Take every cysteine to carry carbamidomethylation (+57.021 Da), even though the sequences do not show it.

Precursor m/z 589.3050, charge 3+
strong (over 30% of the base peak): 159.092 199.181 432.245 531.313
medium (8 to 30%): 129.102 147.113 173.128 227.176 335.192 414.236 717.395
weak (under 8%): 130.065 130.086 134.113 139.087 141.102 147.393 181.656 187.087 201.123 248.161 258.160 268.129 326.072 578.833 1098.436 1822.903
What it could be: {"ILFDTGSSDLWVPSTK": "90%"}
Chemical formula: C81H124N18O26; Calculated monoisotopic mass: 1764.8934 Da; Matched intensity: 79%; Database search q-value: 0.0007; Source protein: Peptidase A1 domain-containing protein (TRIADDRAFT_36922, B3RK44); Position in protein: 82-97; Measured neutral mass: 1764.893 Da; Residues the ladder does not order: F3-L10
Ions assigned: y1 (147.11); y2 (248.16); y3 (335.19); y4 (432.25); y5 (531.31); y6 (717.40); b2 (227.18); y1-H2O (129.10); y1-NH3 (130.09); y3-H2O^2 (159.09); y4-H2O (414.24); a2 (199.18)

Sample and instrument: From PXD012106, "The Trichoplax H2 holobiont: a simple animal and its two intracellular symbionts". The origin of the sample is Trichoplax sp. H2. Conditions of this sample: material: whole animals. Proteolysis was carried out with trypsin. MS instrument: Q Exactive | fragmentation: HCD.